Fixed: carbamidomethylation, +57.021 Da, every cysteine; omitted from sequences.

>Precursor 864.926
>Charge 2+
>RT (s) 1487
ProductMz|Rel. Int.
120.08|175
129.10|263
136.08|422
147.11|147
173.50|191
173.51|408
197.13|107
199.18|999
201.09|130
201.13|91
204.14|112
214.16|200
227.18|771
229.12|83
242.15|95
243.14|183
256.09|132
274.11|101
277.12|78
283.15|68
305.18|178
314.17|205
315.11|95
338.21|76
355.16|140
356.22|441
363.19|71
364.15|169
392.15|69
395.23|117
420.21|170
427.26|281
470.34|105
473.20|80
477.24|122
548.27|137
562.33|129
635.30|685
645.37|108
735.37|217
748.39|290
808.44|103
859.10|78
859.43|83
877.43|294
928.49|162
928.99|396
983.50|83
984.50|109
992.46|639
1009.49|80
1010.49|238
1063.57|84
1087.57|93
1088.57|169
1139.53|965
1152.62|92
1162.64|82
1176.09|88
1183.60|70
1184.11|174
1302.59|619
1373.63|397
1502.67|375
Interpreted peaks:
* 120.08 = immonium F
* 129.10 = y(1)-H2O
* 136.08 = immonium Y
* 147.11 = y(1)
* 199.18 = a(2)
* 201.09 = int(EA)
* 201.13 = int(IS)
* 204.14 = y(2)
* 227.18 = b(2)
* 243.14 = int(LE)
* 256.09 = int(DTG-H2O)
* 274.11 = int(DTG)
* 305.18 = y(3)
* 314.17 = int(LEA)
* 338.21 = b(3)-H2O
* 356.22 = b(3)
* 364.15 = int(EAY)
* 392.15 = int(FDE)
* 420.21 = y(4)
* 427.26 = b(4)
* 477.24 = int(LEAY)
* 548.27 = y(5)
* 635.30 = y(6)
* 748.39 = y(7)
* 859.43 = y(8)-H2O
* 877.43 = y(8)
* 992.46 = y(9)
* 1139.53 = y(10)
* 1302.59 = y(11)
* 1373.63 = y(12)
* 1502.67 = y(13)
Rank 1: LLEAYFDEISQDTGK
Conf.: confident
Modified residues: none | Calculated monoisotopic mass: 1727.8254 Da | Share of listed intensity explained: 69% | Cleavages seen: 13 of 14

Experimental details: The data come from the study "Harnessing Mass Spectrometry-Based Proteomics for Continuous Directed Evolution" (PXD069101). Source species: Saccharomyces cerevisiae. Sample details: method: nano C18 LC, Orbitrap Fusion DDA, label-free. Protease for the digest: trypsin. Fragmentation technique: HCD.